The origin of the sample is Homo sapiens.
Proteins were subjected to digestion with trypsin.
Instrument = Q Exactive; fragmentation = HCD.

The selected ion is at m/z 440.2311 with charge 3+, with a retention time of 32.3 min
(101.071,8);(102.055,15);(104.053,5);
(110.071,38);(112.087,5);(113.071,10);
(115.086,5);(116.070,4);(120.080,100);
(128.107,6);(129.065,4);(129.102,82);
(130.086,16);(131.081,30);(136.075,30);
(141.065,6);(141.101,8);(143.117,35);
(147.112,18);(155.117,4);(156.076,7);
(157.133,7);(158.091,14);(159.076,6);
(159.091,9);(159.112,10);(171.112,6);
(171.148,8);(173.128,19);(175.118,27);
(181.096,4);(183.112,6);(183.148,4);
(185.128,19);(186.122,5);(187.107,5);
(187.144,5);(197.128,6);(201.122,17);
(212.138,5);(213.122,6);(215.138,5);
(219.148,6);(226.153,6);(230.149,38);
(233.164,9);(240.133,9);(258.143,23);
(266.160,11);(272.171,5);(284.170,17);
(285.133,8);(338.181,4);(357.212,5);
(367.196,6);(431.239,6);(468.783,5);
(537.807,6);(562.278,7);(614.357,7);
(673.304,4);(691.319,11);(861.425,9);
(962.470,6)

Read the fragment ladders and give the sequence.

The uncharged mass of the precursor at m/z 440.2311 (3+) is 1317.671 Da.

y series, C-terminal residue first, counted from water plus a proton (19.018):
y1 147.112: +128.094 = K
y2 284.170: +137.058 = H
y3 431.239: +147.069 = F
y4 562.278: +131.039 = M
y5 691.319: +129.041 = E
y7 861.425: +170.106 = a gap that could be A + V, or G + L/I
y8 962.470: +101.045 = T
Remainder from the last y ion to MH+: 356.21 = a gap that this step does not resolve

b ions read from the N-terminal end; the starting point is a proton (1.007):
b1 159.076: +158.069 = T with the terminal +57.02
b2 258.143: +99.067 = V
b3 357.212: +99.069 = V

Partial sequence: (+57.02)-TVVT{170.106}EMFHK.

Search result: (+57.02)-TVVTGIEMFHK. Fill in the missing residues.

GI weighs 170.106, for the gap of 170.106.
Its calculated mass is 1317.675 Da, and the precursor gives 1317.671.

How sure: 0.85
Peak identities: y1+ = 147.112, y2+ = 284.170, y3+ = 431.239, y4+ = 562.278, y5+ = 691.319, y7+ = 861.425, y8+ = 962.470, b1+ = 159.076, b2+ = 258.143, b3+ = 357.212, y1-H2O+ = 129.102, y1-NH3+ = 130.086, y2-H2O+ = 266.160, y5-H2O+ = 673.304, b2-H2O+ = 240.133, a1+ = 131.081, a2+ = 230.149, int GI-CO = 143.117, int GI = 171.112, int VT-CO = 173.128, int VT-H2O = 183.112, int VT = 201.122, int FH = 285.133, imm E = 102.055, imm M = 104.053, imm H = 110.071, imm F = 120.080